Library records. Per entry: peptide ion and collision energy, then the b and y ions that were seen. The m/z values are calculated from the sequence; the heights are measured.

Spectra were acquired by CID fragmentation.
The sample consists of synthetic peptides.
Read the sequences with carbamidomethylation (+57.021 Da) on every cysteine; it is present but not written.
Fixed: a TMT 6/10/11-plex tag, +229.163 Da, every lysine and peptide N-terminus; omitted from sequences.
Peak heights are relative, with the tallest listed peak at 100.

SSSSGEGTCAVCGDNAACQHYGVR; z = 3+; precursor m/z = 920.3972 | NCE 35
(274.187,2) <y2>
(317.202,2) <b1>
(331.209,22) <y3>
(404.234,4) <b2>
(460.214,13) <y7++>
(491.266,10) <b3>
(494.272,51) <y4>
(495.732,22) <y8++>
(531.251,31) <y9++>
(578.298,13) <b4>
(588.272,53) <y10++>
(631.331,60) <y5>
(635.320,17) <b5>
(645.786,11) <y11++>
(674.297,39) <y12++>
(754.312,2) <y13++>
(759.390,43) <y6>
(764.362,65) <b6>
(803.846,23) <y14++>
(821.384,23) <b7>
(839.365,16) <y15++>
(922.432,6) <b8>
(969.904,7) <y17++>
(990.457,67) <y8>
(1061.495,25) <y9>
(1062.936,18) <y19++>
(1082.462,22) <b9>
(1133.460,54) <b20++>
(1134.963,19) <y21++>
(1153.499,58) <b10>
(1175.537,19) <y10>
(1178.479,2) <y22++>
(1214.991,26) <b21++>
(1221.995,6) <y23++>
(1243.502,7) <b22++>
(1252.568,100) <b11>
(1290.564,13) <y11>
(1347.586,46) <y12>
(1412.598,18) <b12>
(1469.620,2) <b13>
(1507.616,48) <y13>
(1584.647,39) <b14>
(1606.685,11) <y14>
(1677.722,2) <y15>
(1698.690,6) <b15>
(1769.727,4) <b16>
(1837.753,1) <y16>
(1840.764,5) <b17>

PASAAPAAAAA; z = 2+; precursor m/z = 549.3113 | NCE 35
(398.260,33) <b2>
(471.256,83) <y6>
(485.292,25) <b3>
(542.293,25) <y7>
(556.329,8) <b4>
(613.330,25) <y8>
(627.366,100) <b5>
(700.362,33) <y9>
(771.400,25) <y10>
(795.456,17) <b7>
(866.493,25) <b8>
(937.530,17) <b9>

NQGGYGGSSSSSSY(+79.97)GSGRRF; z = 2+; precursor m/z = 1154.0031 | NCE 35
(472.272,2) <b2>
(586.315,1) <b4>
(749.378,2) <b5>
(806.399,2) <b6>
(863.421,1) <b7>
(922.393,1) <y7>
(950.453,1) <b8>
(993.413,2) <b18++>
(1009.425,2) <y8>
(1037.485,2) <b9>
(1071.464,10) <b19++>
(1096.457,100) <y9>
(1124.517,4) <b10>
(1211.549,1) <b11>
(1298.581,1) <b12>
(1501.607,1) <y14>

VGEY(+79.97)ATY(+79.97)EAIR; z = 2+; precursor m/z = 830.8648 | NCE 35
(288.203,8) <y2>
(329.239,64) <b1>
(359.240,36) <y3>
(386.260,13) <b2>
(416.684,10) <y6++>
(452.202,3) <y7++>
(488.283,32) <y4>
(515.303,45) <b3>
(573.717,12) <y8++>
(638.238,3) <y9++>
(666.749,10) <y10++>
(731.312,47) <y5>
(758.332,62) <b4>
(832.360,2) <y6>
(903.397,39) <y7>
(930.417,24) <b6>
(1146.427,30) <y8>
(1173.447,12) <b7>
(1275.469,9) <y9>
(1302.489,43) <b8>
(1332.491,100) <y10>
(1373.526,22) <b9>
(1486.611,48) <b10>

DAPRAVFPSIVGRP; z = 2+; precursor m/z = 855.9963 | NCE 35
(345.197,3) <b1>
(416.234,2) <b2>
(585.827,1) <b9++>
(599.856,2) <y11++>
(628.378,2) <y6>
(642.369,3) <b10++>
(648.383,5) <y12++>
(669.388,1) <b4>
(683.901,100) <y13++>
(691.903,4) <b11++>
(720.414,3) <b12++>
(725.430,3) <y7>
(740.425,1) <b5>
(798.465,14) <b13++>
(839.494,1) <b6>
(872.499,2) <y8>
(971.567,2) <y9>
(986.562,1) <b7>
(1042.604,4) <y10>
(1283.731,1) <b10>
(1382.799,1) <b11>
(1439.821,1) <b12>